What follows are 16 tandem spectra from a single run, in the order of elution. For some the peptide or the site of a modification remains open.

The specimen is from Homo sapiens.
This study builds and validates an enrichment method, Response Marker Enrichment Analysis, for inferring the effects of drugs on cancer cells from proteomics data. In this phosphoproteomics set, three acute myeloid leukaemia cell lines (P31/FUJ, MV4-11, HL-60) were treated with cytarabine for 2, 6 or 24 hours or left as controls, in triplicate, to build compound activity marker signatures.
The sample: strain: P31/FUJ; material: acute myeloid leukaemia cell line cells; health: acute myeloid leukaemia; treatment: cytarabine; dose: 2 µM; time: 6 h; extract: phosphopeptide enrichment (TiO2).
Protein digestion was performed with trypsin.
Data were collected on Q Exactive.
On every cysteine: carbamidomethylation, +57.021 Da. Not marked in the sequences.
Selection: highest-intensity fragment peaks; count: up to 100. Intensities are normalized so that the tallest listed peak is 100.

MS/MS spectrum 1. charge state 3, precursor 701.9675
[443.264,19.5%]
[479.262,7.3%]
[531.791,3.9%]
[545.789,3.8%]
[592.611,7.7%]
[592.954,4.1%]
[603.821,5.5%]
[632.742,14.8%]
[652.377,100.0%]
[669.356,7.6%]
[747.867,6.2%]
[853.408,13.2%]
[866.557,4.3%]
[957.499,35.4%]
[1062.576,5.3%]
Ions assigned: none made
Candidate: NYELS(+79.97)FQGMIQTNIAS(+79.97)K (confidence 0.20) / NYELS(+79.97)FQGMIQT(+79.97)NIASK (confidence 0.10) / NYELSFQGMIQT(+79.97)NIAS(+79.97)K (confidence 0.10) / NY(+79.97)ELSFQGMIQTNIAS(+79.97)K (confidence 0.10)

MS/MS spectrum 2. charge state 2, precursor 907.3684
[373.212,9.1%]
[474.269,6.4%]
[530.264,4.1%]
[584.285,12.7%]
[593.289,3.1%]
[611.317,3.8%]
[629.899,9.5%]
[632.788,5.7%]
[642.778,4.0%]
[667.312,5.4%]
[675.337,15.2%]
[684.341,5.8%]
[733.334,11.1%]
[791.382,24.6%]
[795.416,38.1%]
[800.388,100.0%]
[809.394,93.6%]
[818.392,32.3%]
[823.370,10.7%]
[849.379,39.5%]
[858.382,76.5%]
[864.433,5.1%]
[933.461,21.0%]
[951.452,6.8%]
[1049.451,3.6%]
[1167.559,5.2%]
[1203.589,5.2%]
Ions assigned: y3 = 373.212, y4 = 474.269, y5 = 611.317, y7 = 795.416, y9 = 1049.451, y8-H3PO4 = 864.433, y9-H3PO4 = 951.452, y11-H3PO4^2 = 593.289, y13-H3PO4^2 = 733.334, b5-H3PO4 = 530.264, b6-H3PO4 = 667.312, p-H3PO4^2 = 858.382
Candidate: SYIS(+79.97)PHSS(+79.97)PSHTPTR (confidence 0.85) / SYIS(+79.97)PHS(+79.97)SPSHTPTR (confidence 0.05)
Cleavages seen: 5 of 14
Protein's organism: Homo sapiens

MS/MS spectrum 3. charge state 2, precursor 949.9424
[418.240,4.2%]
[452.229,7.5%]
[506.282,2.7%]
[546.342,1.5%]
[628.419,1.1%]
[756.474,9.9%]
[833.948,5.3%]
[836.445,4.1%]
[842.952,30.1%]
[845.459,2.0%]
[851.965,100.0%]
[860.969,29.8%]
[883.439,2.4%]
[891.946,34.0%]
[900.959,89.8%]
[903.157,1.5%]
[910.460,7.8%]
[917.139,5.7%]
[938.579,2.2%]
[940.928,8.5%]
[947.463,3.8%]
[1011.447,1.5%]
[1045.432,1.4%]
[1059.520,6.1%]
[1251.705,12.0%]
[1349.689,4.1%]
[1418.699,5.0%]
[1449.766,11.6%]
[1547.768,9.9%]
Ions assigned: y4 = 418.240, y5 = 546.342, y7 = 756.474, y12 = 1349.689, y9-H3PO4 = 938.579, y12-H3PO4 = 1251.705, y13-H3PO4 = 1418.699, y14-H3PO4 = 1547.768, b4-H3PO4 = 452.229, b9-H3PO4 = 1045.432, p-H3PO4^2 = 900.959, p-H2O^2 = 940.928
Candidate: RPES(+79.97)PSEIS(+79.97)PIKGSVR (confidence 0.85)
Cleavages seen: 4 of 15
Protein's organism: Homo sapiens

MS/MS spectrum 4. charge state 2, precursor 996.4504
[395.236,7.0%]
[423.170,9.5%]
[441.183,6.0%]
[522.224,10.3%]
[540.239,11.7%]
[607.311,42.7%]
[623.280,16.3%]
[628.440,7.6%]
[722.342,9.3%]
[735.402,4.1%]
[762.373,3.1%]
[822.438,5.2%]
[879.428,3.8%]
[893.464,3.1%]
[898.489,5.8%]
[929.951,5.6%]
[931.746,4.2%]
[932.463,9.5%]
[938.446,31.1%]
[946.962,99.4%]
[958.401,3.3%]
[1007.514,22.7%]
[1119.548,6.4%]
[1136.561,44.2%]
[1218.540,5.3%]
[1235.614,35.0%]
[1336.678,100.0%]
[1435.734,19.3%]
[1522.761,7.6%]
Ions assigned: y3 = 395.236, y5 = 607.311, y6 = 735.402, y7 = 822.438, y8 = 893.464, y9 = 1007.514, y10 = 1136.561, y11 = 1235.614, y12 = 1336.678, y13 = 1435.734, y14 = 1522.761, y10-NH3 = 1119.548
Candidate: SS(+79.97)QSSVTVENASKPDFTK (confidence 0.45) / S(+79.97)SQSSVTVENASKPDFTK (confidence 0.30) / SSQS(+79.97)SVTVENASKPDFTK (confidence 0.15) / SSQSS(+79.97)VTVENASKPDFTK (confidence 0.05)
Protein's organism: Homo sapiens

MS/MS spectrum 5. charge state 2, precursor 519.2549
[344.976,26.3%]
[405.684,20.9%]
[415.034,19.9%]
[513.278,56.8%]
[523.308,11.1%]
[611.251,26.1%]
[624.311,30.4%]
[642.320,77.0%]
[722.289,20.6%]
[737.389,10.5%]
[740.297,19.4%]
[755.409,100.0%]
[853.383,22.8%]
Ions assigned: y5 = 611.251, y6 = 740.297, y7 = 853.383, y5-H3PO4 = 513.278, y6-H3PO4 = 642.320, y6-H2O = 722.289, y7-H3PO4 = 755.409
Candidate: ALLETAS(+79.97)PR (confidence 0.80) / ALLET(+79.97)ASPR (confidence 0.10)
Protein's organism: Homo sapiens

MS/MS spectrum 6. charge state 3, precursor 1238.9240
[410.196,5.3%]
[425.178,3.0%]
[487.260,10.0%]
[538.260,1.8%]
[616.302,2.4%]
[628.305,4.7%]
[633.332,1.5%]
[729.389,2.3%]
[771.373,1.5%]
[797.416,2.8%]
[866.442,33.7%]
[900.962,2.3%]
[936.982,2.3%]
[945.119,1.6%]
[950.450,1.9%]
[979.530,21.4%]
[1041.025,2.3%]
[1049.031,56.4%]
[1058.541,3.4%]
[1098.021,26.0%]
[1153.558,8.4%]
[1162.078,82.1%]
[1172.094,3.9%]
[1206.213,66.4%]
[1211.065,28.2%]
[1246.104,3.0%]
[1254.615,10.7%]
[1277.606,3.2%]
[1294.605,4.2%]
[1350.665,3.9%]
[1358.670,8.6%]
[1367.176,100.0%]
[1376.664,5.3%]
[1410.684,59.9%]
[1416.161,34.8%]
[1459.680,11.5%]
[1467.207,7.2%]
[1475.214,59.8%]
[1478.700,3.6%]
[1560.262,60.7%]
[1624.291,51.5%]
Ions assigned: y4 = 487.260, y5 = 616.302, y6 = 729.389, y7 = 866.442, y8 = 979.530, y11 = 1350.665, y19^2 = 1098.021, y21^2 = 1211.065, y25^2 = 1416.161, y26^2 = 1459.680, b8 = 797.416, y15-H3PO4^2 = 900.962, y19-H3PO4^2 = 1049.031, y21-H3PO4^2 = 1162.078, y23-H3PO4^2 = 1254.615, y23-H2O^2 = 1294.605, y25-H3PO4^2 = 1367.176, y26-H3PO4^2 = 1410.684, y27-H3PO4^2 = 1475.214, y29-H3PO4^2 = 1560.262, y31-H3PO4^2 = 1624.291, b6-NH3 = 538.260, b13-NH3 = 1277.606
Candidate: LQQGAGLESPQGQPEPGAAS(+79.97)PQRQQDLHLESPQR (confidence 0.90)
Cleavages seen: 10 of 33
Protein's organism: Homo sapiens

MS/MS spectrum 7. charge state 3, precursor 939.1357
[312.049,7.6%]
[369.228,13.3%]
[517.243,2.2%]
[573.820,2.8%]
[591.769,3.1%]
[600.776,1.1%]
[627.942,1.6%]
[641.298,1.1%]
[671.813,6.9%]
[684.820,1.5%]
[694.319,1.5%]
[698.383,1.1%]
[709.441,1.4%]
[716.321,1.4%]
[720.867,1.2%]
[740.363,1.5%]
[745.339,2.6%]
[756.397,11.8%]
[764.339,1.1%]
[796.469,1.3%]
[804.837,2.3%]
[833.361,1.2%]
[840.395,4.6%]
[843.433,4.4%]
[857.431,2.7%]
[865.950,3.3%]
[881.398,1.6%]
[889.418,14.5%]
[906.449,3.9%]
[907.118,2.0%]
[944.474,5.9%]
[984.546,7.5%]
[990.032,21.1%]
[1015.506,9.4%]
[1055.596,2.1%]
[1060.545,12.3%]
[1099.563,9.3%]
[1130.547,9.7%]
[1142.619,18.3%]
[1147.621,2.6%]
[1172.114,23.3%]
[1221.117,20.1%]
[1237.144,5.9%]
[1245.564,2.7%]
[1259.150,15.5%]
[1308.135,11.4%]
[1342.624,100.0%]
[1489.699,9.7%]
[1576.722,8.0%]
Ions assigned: y3 = 369.228, y6 = 709.441, y7 = 796.469, y9 = 984.546, y10 = 1055.596, y11 = 1142.619, y20^2 = 990.032, y24^2 = 1221.117, y26^2 = 1308.135, y14-H2O^2 = 698.383, y24-H3PO4^2 = 1172.114, y26-H3PO4^2 = 1259.150
Candidate: TVSSPPTS(+79.97)PRPGSAATVSASTSNIIPPR (confidence 0.75) / TVSSPPTSPRPGSAAT(+79.97)VSASTSNIIPPR (confidence 0.05) / TVSSPPT(+79.97)SPRPGSAATVSASTSNIIPPR (confidence 0.05)
Protein's organism: Homo sapiens

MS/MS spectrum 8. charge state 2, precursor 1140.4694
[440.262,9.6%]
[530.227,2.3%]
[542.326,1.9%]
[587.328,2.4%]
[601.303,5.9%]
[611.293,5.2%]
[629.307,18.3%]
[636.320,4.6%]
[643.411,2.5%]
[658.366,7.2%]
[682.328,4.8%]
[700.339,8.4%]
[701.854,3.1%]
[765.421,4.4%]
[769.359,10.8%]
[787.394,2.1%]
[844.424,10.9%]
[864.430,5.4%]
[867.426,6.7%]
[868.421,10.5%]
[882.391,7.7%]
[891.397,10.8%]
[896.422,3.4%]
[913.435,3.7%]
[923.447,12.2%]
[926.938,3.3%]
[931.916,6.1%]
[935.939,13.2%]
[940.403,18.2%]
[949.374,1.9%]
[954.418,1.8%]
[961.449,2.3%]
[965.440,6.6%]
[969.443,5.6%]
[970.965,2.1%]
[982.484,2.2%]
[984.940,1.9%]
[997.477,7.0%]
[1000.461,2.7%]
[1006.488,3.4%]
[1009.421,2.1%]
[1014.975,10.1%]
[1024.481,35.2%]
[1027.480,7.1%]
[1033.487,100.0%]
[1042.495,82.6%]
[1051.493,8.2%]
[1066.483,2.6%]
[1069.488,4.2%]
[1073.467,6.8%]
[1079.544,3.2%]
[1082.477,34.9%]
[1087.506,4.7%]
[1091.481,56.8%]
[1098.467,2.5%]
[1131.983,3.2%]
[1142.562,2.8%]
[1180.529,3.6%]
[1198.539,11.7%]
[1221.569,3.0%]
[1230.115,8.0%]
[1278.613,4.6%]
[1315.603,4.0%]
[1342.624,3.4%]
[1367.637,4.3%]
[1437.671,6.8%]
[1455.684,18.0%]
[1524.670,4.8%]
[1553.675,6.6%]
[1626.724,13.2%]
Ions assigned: y4 = 440.262, y5 = 587.328, y6 = 658.366, y8 = 844.424, y10 = 1098.467, b5 = 530.227, b6 = 629.307, b7 = 700.339, y9-H3PO4 = 913.435, y11-H3PO4 = 1087.506, y13-H3PO4 = 1315.603, y15-H3PO4 = 1553.675, b6-H2O = 611.293, b7-H2O = 682.328, b8-H3PO4 = 769.359, b9-H3PO4 = 868.421, b10-H3PO4 = 997.477, b18-H3PO4^2 = 940.403, p-H3PO4^2 = 1091.481
Candidate: HTFSGVAS(+79.97)VESSS(+79.97)GEAFHVGK (confidence 0.50) / HTFSGVAS(+79.97)VESS(+79.97)SGEAFHVGK (confidence 0.35) / HTFSGVAS(+79.97)VES(+79.97)SSGEAFHVGK (confidence 0.10)
Protein's organism: Bos taurus

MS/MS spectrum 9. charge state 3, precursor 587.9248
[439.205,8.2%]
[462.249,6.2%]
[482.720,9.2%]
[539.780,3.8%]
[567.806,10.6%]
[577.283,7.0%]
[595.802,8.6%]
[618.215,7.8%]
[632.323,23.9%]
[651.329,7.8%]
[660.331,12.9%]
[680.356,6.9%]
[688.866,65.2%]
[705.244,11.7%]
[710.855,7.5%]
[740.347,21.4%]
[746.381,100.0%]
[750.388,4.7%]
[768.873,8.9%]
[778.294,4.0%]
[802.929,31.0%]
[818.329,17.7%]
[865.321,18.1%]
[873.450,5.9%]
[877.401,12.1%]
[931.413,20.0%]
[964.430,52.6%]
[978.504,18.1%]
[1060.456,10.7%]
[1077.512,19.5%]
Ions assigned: y4 = 462.249, y5 = 577.283, y6 = 740.347, y7 = 877.401, y7^2 = 439.205, y8 = 964.430, y8^2 = 482.720, y9 = 1077.512, y10^2 = 595.802, y11^2 = 660.331, y12^2 = 710.855, y11-H2O^2 = 651.329
Candidate: S(+79.97)SSTELLSHYDSDIK (confidence 0.40) / SS(+79.97)STELLSHYDSDIK (confidence 0.35) / SSS(+79.97)TELLSHYDSDIK (confidence 0.20)
Protein's organism: Homo sapiens

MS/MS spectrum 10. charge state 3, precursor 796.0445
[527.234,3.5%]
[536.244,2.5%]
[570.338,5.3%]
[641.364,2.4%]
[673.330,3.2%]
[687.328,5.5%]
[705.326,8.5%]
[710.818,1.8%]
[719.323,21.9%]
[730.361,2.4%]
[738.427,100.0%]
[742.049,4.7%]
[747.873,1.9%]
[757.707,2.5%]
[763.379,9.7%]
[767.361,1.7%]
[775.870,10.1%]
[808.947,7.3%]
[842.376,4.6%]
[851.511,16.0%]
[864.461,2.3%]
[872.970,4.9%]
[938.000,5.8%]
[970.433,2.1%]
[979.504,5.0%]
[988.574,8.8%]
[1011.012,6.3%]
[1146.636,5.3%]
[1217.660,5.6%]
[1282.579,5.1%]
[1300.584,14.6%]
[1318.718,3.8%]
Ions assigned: y6 = 570.338, y7 = 641.364, y8 = 738.427, y9 = 851.511, y10 = 988.574, y12 = 1146.636, y13 = 1217.660, y14 = 1318.718, y17^2 = 808.947, y18^2 = 872.970, y20^2 = 1011.012, y18-NH3^2 = 864.461, b8-H3PO4 = 842.376, b9-H3PO4 = 970.433, b13-H3PO4 = 1300.584, b14-H3PO4^2 = 719.323, b15-H3PO4^2 = 775.870, p-H3PO4^3 = 763.379
Candidate: S(+79.97)PTM(+15.99)EQAVQTASAHLPAPAAVGR (confidence 0.90) / SPT(+79.97)M(+15.99)EQAVQTASAHLPAPAAVGR (confidence 0.10)
Cleavages seen: 11 of 22
Protein's organism: Homo sapiens

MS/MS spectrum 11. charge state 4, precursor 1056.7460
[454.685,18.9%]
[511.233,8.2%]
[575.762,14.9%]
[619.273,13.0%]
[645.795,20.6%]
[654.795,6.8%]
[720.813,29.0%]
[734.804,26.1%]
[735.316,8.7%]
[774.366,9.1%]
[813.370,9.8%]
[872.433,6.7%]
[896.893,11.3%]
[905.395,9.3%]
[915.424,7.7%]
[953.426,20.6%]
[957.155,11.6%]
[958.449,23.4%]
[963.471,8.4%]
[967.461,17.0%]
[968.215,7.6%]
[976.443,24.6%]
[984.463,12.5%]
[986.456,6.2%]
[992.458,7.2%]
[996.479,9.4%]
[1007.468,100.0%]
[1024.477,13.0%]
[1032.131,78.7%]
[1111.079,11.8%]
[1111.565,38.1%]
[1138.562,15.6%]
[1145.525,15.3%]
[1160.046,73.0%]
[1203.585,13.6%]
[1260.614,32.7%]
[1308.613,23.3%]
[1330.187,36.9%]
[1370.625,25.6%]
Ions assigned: y20^2 = 1160.046, y26^3 = 996.479, b9^2 = 511.233, b10^2 = 575.762, b11^2 = 619.273, b12^2 = 654.795, b13^2 = 734.804, b16^2 = 896.893, b17^2 = 953.426, b12-H2O^2 = 645.795
Candidate: DREGPTDHLESACPLNLPLQNNHTAADMY(+79.97)LSPVRSPK (confidence 0.40) / DREGPTDHLESACPLNLPLQNNHTAADMYLSPVRS(+79.97)PK (confidence 0.10) / DREGPTDHLESACPLNLPLQNNHTAADMYLS(+79.97)PVRSPK (confidence 0.05)

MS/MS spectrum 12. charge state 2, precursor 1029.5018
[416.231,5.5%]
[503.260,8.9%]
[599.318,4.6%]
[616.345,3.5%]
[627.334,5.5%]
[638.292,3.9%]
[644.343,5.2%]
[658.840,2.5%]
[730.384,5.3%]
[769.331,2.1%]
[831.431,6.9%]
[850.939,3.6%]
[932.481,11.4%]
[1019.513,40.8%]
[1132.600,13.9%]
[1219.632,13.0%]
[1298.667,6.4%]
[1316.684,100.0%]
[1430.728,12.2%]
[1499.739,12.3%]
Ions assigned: y4 = 416.231, y5 = 503.260, y6 = 616.345, y7 = 730.384, y8 = 831.431, y9 = 932.481, y10 = 1019.513, y11 = 1132.600, y12 = 1219.632, y13 = 1316.684, y13^2 = 658.840, y14 = 1430.728, y6-NH3 = 599.318, y13-H2O = 1298.667, y15-H3PO4 = 1499.739, b6-H3PO4 = 644.343
Candidate: LFSLS(+79.97)NPSLSTTNLSGPSR (confidence 0.65) / LFS(+79.97)LSNPSLSTTNLSGPSR (confidence 0.30)
Protein's organism: Homo sapiens

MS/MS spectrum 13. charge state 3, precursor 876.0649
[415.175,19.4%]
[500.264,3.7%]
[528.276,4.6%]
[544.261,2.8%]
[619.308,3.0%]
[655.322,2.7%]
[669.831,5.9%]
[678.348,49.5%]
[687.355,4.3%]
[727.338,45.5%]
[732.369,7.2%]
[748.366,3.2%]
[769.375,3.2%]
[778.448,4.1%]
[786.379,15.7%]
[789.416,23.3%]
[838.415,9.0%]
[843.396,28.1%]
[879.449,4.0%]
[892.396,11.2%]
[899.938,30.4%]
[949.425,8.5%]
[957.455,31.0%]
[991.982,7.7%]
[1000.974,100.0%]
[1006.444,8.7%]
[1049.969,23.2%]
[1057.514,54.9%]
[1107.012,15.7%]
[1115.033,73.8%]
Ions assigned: y6 = 732.369, y7 = 879.449, y12^2 = 727.338, y15^2 = 892.396, y17^2 = 1006.444, y18^2 = 1049.969, b4 = 415.175, b5 = 528.276, b8 = 843.396, b9 = 957.455, y12-H3PO4^2 = 678.348, y14-H3PO4^2 = 786.379, y16-H3PO4^2 = 899.938, y18-H3PO4^2 = 1000.974, y19-H3PO4^2 = 1057.514, y20-H3PO4^2 = 1115.033
Candidate: DALDLSDINSEPPRGS(+79.97)FPSFEPR (confidence 0.90)
Cleavages seen: 8 of 22
Protein's organism: Homo sapiens

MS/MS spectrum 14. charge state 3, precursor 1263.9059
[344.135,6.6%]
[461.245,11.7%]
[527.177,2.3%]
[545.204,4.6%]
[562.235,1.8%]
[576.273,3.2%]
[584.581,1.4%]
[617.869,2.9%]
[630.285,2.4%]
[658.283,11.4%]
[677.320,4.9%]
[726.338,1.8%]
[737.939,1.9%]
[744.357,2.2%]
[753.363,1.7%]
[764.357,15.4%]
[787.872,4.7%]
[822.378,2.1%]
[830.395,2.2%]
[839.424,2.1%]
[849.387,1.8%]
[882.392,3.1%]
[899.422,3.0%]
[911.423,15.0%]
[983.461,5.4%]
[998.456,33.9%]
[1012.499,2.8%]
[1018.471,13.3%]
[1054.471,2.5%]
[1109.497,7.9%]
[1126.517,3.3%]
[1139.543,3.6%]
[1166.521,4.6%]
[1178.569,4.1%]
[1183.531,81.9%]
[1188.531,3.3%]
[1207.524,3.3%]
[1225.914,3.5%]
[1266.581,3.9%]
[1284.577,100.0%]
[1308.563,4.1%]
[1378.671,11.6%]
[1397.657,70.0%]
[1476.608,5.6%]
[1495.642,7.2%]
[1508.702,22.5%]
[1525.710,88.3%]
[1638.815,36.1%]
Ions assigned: y5 = 461.245, y6 = 576.273, y7 = 677.320, y8 = 764.357, y9 = 911.423, y10 = 998.456, y11 = 1126.517, y12 = 1183.531, y13 = 1284.577, y14 = 1397.657, y15 = 1525.710, y16 = 1638.815, y22^2 = 1188.531, y11-NH3 = 1109.497, y12-NH3 = 1166.521, y13-H2O = 1266.581, y15-NH3 = 1508.702, y22-H3PO4^2 = 1139.543
Candidate: STSTPNVHMVSTTAPMDS(+79.97)NLIQLTGQSFSTDAAGSR (confidence 0.30) / STST(+79.97)PNVHMVSTTAPMDSNLIQLTGQSFSTDAAGSR (confidence 0.15) / S(+79.97)TSTPNVHMVSTTAPMDSNLIQLTGQSFSTDAAGSR (confidence 0.10) / STSTPNVHMVS(+79.97)TTAPMDSNLIQLTGQSFSTDAAGSR (confidence 0.05)

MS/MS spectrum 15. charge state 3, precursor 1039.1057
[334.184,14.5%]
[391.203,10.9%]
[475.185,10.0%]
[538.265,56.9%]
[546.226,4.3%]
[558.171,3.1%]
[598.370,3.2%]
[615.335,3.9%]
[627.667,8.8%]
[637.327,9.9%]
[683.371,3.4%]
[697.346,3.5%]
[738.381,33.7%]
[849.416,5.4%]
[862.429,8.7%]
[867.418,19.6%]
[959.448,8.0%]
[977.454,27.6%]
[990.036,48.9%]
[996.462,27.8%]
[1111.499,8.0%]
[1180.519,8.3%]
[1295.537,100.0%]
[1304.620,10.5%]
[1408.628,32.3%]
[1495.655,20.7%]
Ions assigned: y4 = 538.265, y5 = 637.327, y6 = 738.381, y7 = 867.418, y8 = 996.462, y9 = 1111.499, b8 = 862.429, b9 = 977.454, b12 = 1304.620, y7-H2O = 849.416, y10-H3PO4 = 1180.519, y11-H3PO4 = 1295.537, y12-H3PO4 = 1408.628, y13-H3PO4 = 1495.655, b9-H2O = 959.448, internal PTEM(+15.99) = 475.185, internal PTEM(+15.99)A = 546.226
Candidate: YGLLANTEDPTEM(+15.99)ASLDS(+79.97)DEETVFESR (confidence 0.99)
Cleavages seen: 9 of 26
Protein's organism: Homo sapiens

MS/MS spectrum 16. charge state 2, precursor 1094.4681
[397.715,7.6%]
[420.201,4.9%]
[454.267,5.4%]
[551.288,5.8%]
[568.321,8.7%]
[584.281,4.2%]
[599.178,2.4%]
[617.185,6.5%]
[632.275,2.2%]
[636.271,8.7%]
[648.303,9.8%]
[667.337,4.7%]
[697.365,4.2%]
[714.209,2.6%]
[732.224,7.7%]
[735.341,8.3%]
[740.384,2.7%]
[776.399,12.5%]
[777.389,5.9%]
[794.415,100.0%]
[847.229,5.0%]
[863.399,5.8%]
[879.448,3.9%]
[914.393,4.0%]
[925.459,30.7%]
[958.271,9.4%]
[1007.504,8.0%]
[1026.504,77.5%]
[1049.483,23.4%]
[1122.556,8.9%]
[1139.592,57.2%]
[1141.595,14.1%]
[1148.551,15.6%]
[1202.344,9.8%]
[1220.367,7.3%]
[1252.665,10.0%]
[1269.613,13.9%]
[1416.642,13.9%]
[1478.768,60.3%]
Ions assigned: y3 = 420.201, y5 = 636.271, y6 = 735.341, y7 = 863.399, y8 = 1049.483, y9 = 1148.551
Candidate: (-17.03)-QIANS(+79.97)QDGYVWQVTDMNR (confidence 0.50) / (-17.03)-QIANSQDGY(+79.97)VWQVTDMNR (confidence 0.35)
Protein's organism: Homo sapiens